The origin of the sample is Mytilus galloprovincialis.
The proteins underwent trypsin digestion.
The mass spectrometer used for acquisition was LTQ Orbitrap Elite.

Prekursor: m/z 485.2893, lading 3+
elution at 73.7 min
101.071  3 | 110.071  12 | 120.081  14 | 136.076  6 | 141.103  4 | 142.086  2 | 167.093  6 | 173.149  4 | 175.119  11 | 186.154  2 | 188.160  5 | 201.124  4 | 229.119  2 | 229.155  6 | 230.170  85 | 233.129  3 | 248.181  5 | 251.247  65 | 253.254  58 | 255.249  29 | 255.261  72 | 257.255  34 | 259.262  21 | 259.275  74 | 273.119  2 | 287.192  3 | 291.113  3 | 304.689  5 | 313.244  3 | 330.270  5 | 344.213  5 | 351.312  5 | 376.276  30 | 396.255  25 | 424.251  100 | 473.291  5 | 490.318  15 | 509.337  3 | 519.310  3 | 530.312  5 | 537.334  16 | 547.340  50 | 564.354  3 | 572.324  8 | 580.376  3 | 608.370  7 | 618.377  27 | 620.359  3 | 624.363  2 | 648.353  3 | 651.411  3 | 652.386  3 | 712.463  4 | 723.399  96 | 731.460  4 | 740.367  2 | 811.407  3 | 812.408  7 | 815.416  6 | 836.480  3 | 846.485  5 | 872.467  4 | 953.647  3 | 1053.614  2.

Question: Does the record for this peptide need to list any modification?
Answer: Yes, the peptide bears a TMT 6/10/11-plex tag on the N-terminus, carbamidomethylation on H1 and a TMT 6/10/11-plex tag on K9.

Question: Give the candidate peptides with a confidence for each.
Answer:
  (+229.16)-H(+57.02)IADLAGNK(+229.16) | 0.90

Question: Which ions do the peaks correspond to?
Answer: 376.276: y_1; 490.318: y_2; 547.340: y_3; 618.377: y_4; 731.460: y_5; 846.485: y_6; 424.251: b_1; 537.334: b_2; 608.370: b_3; 304.689: b_3 2+; 723.399: b_4; 836.480: b_5; 473.291: y_2-NH3; 530.312: y_3-NH3; 396.255: a_1; 509.337: a_2; 580.376: a_3; 201.124: DL-CO internal; 229.119: DL internal; 110.071: imm. H; 230.170: cleaved tag